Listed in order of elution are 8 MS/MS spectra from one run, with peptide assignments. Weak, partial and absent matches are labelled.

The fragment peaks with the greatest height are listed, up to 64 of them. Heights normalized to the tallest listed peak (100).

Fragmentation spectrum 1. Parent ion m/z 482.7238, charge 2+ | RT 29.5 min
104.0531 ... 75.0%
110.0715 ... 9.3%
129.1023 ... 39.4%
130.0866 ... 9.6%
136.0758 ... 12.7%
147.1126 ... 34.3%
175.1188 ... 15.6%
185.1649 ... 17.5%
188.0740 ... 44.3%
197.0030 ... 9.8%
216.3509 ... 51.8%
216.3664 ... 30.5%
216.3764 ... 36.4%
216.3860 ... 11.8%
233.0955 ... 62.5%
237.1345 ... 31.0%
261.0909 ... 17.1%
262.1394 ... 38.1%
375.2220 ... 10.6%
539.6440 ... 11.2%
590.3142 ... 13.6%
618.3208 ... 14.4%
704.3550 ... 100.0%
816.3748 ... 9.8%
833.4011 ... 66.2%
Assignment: MENNTLDK
Assignment confidence: 95%
Theoretical neutral mass: 963.4331 Da
Precursor mass error: -0.1 ppm
Intensity explained: 62%
Backbone bonds with an ion: 6 of 7
Explained peaks:
104.0531 ... 75.0% imm. M
110.0715 ... 9.3% n/a
129.1023 ... 39.4% y1-H2O
130.0866 ... 9.6% y1-NH3
136.0758 ... 12.7% n/a
147.1126 ... 34.3% y1
175.1188 ... 15.6% n/a
185.1649 ... 17.5% n/a
188.0740 ... 44.3% n/a
197.0030 ... 9.8% n/a
216.3509 ... 51.8% n/a
216.3664 ... 30.5% n/a
216.3764 ... 36.4% n/a
216.3860 ... 11.8% n/a
233.0955 ... 62.5% a2
237.1345 ... 31.0% n/a
261.0909 ... 17.1% b2
262.1394 ... 38.1% y2
375.2220 ... 10.6% y3
539.6440 ... 11.2% n/a
590.3142 ... 13.6% y5
618.3208 ... 14.4% n/a
704.3550 ... 100.0% y6
816.3748 ... 9.8% y7-NH3
833.4011 ... 66.2% y7

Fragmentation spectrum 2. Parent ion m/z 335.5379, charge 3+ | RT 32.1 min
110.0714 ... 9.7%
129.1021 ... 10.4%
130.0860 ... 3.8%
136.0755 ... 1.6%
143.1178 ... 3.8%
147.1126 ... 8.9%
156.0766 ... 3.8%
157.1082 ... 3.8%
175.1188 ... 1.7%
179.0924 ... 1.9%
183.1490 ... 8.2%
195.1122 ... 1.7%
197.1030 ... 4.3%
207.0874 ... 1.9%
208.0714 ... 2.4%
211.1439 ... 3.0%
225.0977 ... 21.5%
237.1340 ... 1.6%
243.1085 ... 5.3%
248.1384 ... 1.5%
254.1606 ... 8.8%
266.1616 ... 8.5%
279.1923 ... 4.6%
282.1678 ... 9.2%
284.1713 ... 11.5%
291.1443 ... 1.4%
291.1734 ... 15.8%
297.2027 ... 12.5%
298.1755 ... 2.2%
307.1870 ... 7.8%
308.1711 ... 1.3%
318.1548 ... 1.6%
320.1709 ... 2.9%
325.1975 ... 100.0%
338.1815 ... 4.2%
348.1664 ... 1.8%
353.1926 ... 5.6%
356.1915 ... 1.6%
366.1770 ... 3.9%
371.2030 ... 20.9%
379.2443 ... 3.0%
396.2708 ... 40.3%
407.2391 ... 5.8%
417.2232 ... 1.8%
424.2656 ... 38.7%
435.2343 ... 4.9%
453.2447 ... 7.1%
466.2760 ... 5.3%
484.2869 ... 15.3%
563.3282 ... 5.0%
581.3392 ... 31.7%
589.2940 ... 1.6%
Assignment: RPAVPLSHK
Assignment confidence: 98%
Theoretical neutral mass: 1003.5927 Da
Precursor mass error: -0.8 ppm
Intensity explained: 89%
Backbone bonds with an ion: 7 of 8
Explained peaks:
110.0714 ... 9.7% imm. H
129.1021 ... 10.4% y1-H2O
130.0860 ... 3.8% y1-NH3
136.0755 ... 1.6% n/a
143.1178 ... 3.8% n/a
147.1126 ... 8.9% y1
156.0766 ... 3.8% n/a
157.1082 ... 3.8% n/a
175.1188 ... 1.7% n/a
179.0924 ... 1.9% n/a
183.1490 ... 8.2% int PL-CO
195.1122 ... 1.7% n/a
197.1030 ... 4.3% int SH-CO
207.0874 ... 1.9% int SH-H2O
208.0714 ... 2.4% n/a
211.1439 ... 3.0% int PL
225.0977 ... 21.5% int SH
237.1340 ... 1.6% b2-NH3
243.1085 ... 5.3% n/a
248.1384 ... 1.5% n/a
254.1606 ... 8.8% b2
266.1616 ... 8.5% y2-H2O
279.1923 ... 4.6% n/a
282.1678 ... 9.2% y5-H2O++
284.1713 ... 11.5% y2
291.1443 ... 1.4% n/a
291.1734 ... 15.8% y5++
297.2027 ... 12.5% a3
298.1755 ... 2.2% int PLS
307.1870 ... 7.8% b3-H2O
308.1711 ... 1.3% b3-NH3
318.1548 ... 1.6% n/a
320.1709 ... 2.9% int LSH-H2O
325.1975 ... 100.0% b3
338.1815 ... 4.2% int LSH
348.1664 ... 1.8% n/a
353.1926 ... 5.6% y3-H2O
356.1915 ... 1.6% n/a
366.1770 ... 3.9% n/a
371.2030 ... 20.9% y3
379.2443 ... 3.0% n/a
396.2708 ... 40.3% a4
407.2391 ... 5.8% b4-NH3
417.2232 ... 1.8% n/a
424.2656 ... 38.7% b4
435.2343 ... 4.9% int PLSH
453.2447 ... 7.1% n/a
466.2760 ... 5.3% y4-H2O
484.2869 ... 15.3% y4
563.3282 ... 5.0% y5-H2O
581.3392 ... 31.7% y5
589.2940 ... 1.6% n/a

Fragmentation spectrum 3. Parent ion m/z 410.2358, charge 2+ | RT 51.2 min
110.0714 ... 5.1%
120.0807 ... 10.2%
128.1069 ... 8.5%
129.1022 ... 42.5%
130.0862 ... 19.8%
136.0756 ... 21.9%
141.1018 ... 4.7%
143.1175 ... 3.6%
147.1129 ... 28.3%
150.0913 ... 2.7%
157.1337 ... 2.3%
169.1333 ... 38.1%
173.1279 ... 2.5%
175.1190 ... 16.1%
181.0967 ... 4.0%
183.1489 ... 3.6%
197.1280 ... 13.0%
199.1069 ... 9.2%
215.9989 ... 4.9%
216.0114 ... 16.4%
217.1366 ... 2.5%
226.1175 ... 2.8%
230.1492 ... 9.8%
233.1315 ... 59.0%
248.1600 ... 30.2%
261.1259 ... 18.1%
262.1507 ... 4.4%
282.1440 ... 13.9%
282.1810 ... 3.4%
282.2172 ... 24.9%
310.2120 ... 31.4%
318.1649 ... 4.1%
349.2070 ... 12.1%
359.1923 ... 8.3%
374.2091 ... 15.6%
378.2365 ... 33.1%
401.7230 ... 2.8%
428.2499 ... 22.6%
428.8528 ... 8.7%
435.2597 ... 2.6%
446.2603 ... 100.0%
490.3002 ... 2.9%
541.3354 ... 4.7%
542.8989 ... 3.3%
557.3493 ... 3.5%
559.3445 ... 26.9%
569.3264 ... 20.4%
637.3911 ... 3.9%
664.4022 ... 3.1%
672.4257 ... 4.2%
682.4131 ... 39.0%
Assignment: M(ox)LIPTTK
Assignment confidence: 95%
Theoretical neutral mass: 818.4572 Da
Precursor mass error: -0.2 ppm
Intensity explained: 62%
Backbone bonds with an ion: 6 of 6
Explained peaks:
110.0714 ... 5.1% n/a
120.0807 ... 10.2% n/a
128.1069 ... 8.5% n/a
129.1022 ... 42.5% y1-H2O
130.0862 ... 19.8% y1-NH3
136.0756 ... 21.9% n/a
141.1018 ... 4.7% n/a
143.1175 ... 3.6% n/a
147.1129 ... 28.3% y1
150.0913 ... 2.7% n/a
157.1337 ... 2.3% n/a
169.1333 ... 38.1% n/a
173.1279 ... 2.5% n/a
175.1190 ... 16.1% n/a
181.0967 ... 4.0% int PT-H2O
183.1489 ... 3.6% n/a
197.1280 ... 13.0% b2-CH4SO
199.1069 ... 9.2% int PT
215.9989 ... 4.9% n/a
216.0114 ... 16.4% n/a
217.1366 ... 2.5% n/a
226.1175 ... 2.8% n/a
230.1492 ... 9.8% y2-H2O
233.1315 ... 59.0% a2
248.1600 ... 30.2% y2
261.1259 ... 18.1% b2
262.1507 ... 4.4% n/a
282.1440 ... 13.9% n/a
282.1810 ... 3.4% n/a
282.2172 ... 24.9% n/a
310.2120 ... 31.4% b3-CH4SO
318.1649 ... 4.1% n/a
349.2070 ... 12.1% y3
359.1923 ... 8.3% n/a
374.2091 ... 15.6% b3
378.2365 ... 33.1% p-CH4SO++
401.7230 ... 2.8% p-NH3++
428.2499 ... 22.6% y4-H2O
428.8528 ... 8.7% n/a
435.2597 ... 2.6% n/a
446.2603 ... 100.0% y4
490.3002 ... 2.9% n/a
541.3354 ... 4.7% y5-H2O
542.8989 ... 3.3% n/a
557.3493 ... 3.5% n/a
559.3445 ... 26.9% y5
569.3264 ... 20.4% n/a
637.3911 ... 3.9% n/a
664.4022 ... 3.1% n/a
672.4257 ... 4.2% y6
682.4131 ... 39.0% n/a

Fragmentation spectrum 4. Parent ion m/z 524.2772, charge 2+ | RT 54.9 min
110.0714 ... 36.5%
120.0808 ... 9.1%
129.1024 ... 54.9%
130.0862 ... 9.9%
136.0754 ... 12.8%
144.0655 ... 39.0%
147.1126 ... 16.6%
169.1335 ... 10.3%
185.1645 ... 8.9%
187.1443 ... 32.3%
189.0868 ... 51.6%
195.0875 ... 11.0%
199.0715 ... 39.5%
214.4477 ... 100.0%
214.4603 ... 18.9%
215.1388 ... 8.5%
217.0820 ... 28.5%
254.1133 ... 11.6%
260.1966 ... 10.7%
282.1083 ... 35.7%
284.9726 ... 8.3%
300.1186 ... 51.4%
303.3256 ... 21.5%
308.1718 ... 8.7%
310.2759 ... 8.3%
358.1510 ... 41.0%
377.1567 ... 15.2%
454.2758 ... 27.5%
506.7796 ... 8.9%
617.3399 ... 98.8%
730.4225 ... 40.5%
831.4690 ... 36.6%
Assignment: unknown

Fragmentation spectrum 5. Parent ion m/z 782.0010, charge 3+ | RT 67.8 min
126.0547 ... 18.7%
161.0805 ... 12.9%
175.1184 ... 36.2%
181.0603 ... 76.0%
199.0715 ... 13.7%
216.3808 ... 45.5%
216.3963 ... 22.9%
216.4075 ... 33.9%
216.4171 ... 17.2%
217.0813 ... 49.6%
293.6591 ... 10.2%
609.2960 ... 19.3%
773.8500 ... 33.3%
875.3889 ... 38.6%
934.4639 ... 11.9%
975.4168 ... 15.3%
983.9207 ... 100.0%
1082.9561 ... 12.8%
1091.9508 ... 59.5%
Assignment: unknown

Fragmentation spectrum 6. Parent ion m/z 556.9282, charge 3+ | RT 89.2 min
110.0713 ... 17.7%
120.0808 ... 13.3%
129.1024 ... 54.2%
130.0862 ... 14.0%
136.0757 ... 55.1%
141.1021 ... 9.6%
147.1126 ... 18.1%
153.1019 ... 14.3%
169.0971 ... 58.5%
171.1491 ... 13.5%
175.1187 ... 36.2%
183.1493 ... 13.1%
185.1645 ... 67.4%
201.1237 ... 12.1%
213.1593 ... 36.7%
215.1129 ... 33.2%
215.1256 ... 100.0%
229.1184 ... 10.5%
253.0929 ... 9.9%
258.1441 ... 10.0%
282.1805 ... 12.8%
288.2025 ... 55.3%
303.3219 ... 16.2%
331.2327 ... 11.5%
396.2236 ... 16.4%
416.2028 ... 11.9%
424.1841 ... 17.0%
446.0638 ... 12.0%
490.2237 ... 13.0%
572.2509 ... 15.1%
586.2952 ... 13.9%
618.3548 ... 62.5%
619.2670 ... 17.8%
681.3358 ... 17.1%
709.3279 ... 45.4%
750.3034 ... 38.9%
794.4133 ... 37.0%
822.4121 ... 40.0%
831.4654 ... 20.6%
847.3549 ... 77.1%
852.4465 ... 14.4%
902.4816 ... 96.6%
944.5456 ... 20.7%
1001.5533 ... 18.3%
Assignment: ERYPYLPMEEEGR
Assignment confidence: 95%
Theoretical neutral mass: 1667.7614 Da
Precursor mass error: +0.8 ppm
Intensity explained: 33%
Backbone bonds with an ion: 6 of 12
Explained peaks:
110.0713 ... 17.7% n/a
120.0808 ... 13.3% n/a
129.1024 ... 54.2% n/a
130.0862 ... 14.0% n/a
136.0757 ... 55.1% imm. Y
141.1021 ... 9.6% n/a
147.1126 ... 18.1% n/a
153.1019 ... 14.3% n/a
169.0971 ... 58.5% n/a
171.1491 ... 13.5% n/a
175.1187 ... 36.2% y1
183.1493 ... 13.1% n/a
185.1645 ... 67.4% n/a
201.1237 ... 12.1% n/a
213.1593 ... 36.7% n/a
215.1129 ... 33.2% y2-NH3
215.1256 ... 100.0% n/a
229.1184 ... 10.5% n/a
253.0929 ... 9.9% n/a
258.1441 ... 10.0% n/a
282.1805 ... 12.8% n/a
288.2025 ... 55.3% n/a
303.3219 ... 16.2% n/a
331.2327 ... 11.5% n/a
396.2236 ... 16.4% n/a
416.2028 ... 11.9% n/a
424.1841 ... 17.0% y7++
446.0638 ... 12.0% n/a
490.2237 ... 13.0% y4
572.2509 ... 15.1% n/a
586.2952 ... 13.9% n/a
618.3548 ... 62.5% n/a
619.2670 ... 17.8% y5
681.3358 ... 17.1% a5
709.3279 ... 45.4% b5
750.3034 ... 38.9% y6
794.4133 ... 37.0% a6
822.4121 ... 40.0% b6
831.4654 ... 20.6% n/a
847.3549 ... 77.1% y7
852.4465 ... 14.4% n/a
902.4816 ... 96.6% n/a
944.5456 ... 20.7% n/a
1001.5533 ... 18.3% n/a

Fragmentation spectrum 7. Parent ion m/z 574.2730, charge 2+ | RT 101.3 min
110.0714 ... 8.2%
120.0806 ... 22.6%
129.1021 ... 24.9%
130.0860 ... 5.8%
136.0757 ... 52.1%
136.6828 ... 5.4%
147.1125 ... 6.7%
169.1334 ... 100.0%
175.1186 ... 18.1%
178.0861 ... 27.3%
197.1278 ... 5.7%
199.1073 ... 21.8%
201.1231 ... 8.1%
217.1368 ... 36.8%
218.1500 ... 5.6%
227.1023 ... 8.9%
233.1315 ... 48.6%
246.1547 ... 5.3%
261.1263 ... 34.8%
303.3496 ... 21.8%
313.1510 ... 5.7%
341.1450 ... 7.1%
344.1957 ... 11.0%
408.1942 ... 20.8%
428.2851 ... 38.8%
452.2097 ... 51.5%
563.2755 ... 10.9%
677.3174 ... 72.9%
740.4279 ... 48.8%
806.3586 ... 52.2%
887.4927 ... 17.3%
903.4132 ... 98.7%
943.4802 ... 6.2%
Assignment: LMPENWMAR
Assignment confidence: 95%
Theoretical neutral mass: 1146.5314 Da
Precursor mass error: +0.0 ppm
Intensity explained: 39%
Backbone bonds with an ion: 6 of 8
Explained peaks:
110.0714 ... 8.2% n/a
120.0806 ... 22.6% n/a
129.1021 ... 24.9% n/a
130.0860 ... 5.8% n/a
136.0757 ... 52.1% n/a
136.6828 ... 5.4% n/a
147.1125 ... 6.7% n/a
169.1334 ... 100.0% n/a
175.1186 ... 18.1% y1
178.0861 ... 27.3% n/a
197.1278 ... 5.7% n/a
199.1073 ... 21.8% n/a
201.1231 ... 8.1% n/a
217.1368 ... 36.8% a2
218.1500 ... 5.6% n/a
227.1023 ... 8.9% n/a
233.1315 ... 48.6% n/a
246.1547 ... 5.3% y2
261.1263 ... 34.8% n/a
303.3496 ... 21.8% n/a
313.1510 ... 5.7% n/a
341.1450 ... 7.1% int PEN
344.1957 ... 11.0% n/a
408.1942 ... 20.8% n/a
428.2851 ... 38.8% n/a
452.2097 ... 51.5% y7++
563.2755 ... 10.9% y4
677.3174 ... 72.9% y5
740.4279 ... 48.8% n/a
806.3586 ... 52.2% y6
887.4927 ... 17.3% n/a
903.4132 ... 98.7% y7
943.4802 ... 6.2% n/a

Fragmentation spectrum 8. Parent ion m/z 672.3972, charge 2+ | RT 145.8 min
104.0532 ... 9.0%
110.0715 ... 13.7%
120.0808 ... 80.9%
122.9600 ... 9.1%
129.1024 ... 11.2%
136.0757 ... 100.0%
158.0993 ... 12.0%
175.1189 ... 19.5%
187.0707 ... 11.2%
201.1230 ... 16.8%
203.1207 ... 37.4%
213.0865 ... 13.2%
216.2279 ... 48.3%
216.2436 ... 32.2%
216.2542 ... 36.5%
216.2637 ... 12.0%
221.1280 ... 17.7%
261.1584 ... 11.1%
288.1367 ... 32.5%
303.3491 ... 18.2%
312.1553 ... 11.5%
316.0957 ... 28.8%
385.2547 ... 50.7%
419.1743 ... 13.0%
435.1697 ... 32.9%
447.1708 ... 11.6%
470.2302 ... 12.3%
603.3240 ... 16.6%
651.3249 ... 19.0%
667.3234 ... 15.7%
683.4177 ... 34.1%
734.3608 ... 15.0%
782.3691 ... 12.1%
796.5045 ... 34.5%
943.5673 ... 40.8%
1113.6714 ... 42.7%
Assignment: MVGLFINAIPIR
Assignment confidence: 98%
Theoretical neutral mass: 1342.7795 Da
Precursor mass error: +0.2 ppm
Intensity explained: 42%
Backbone bonds with an ion: 7 of 11
Explained peaks:
104.0532 ... 9.0% imm. M
110.0715 ... 13.7% n/a
120.0808 ... 80.9% imm. F
122.9600 ... 9.1% n/a
129.1024 ... 11.2% n/a
136.0757 ... 100.0% n/a
158.0993 ... 12.0% n/a
175.1189 ... 19.5% y1
187.0707 ... 11.2% n/a
201.1230 ... 16.8% n/a
203.1207 ... 37.4% a2
213.0865 ... 13.2% n/a
216.2279 ... 48.3% n/a
216.2436 ... 32.2% n/a
216.2542 ... 36.5% n/a
216.2637 ... 12.0% n/a
221.1280 ... 17.7% n/a
261.1584 ... 11.1% int LF
288.1367 ... 32.5% b3
303.3491 ... 18.2% n/a
312.1553 ... 11.5% n/a
316.0957 ... 28.8% n/a
385.2547 ... 50.7% y3
419.1743 ... 13.0% n/a
435.1697 ... 32.9% n/a
447.1708 ... 11.6% n/a
470.2302 ... 12.3% n/a
603.3240 ... 16.6% n/a
651.3249 ... 19.0% n/a
667.3234 ... 15.7% n/a
683.4177 ... 34.1% y6
734.3608 ... 15.0% n/a
782.3691 ... 12.1% n/a
796.5045 ... 34.5% y7
943.5673 ... 40.8% y8
1113.6714 ... 42.7% y10

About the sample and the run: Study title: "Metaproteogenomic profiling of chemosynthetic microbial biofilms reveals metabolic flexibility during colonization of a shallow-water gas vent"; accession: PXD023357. The sample: organism: microbial mat metagenome (Epsilon- and Gammaproteobacteria); material: filamentous microbial biofilm; setting: shallow-water marine gas vent, about 3 m depth; extract: total protein, Laemmli buffer and urea, in-gel trypsin digest; method: label-free nanoLC-MS/MS, C18, Q Exactive HF, data-dependent acquisition. Digested with trypsin.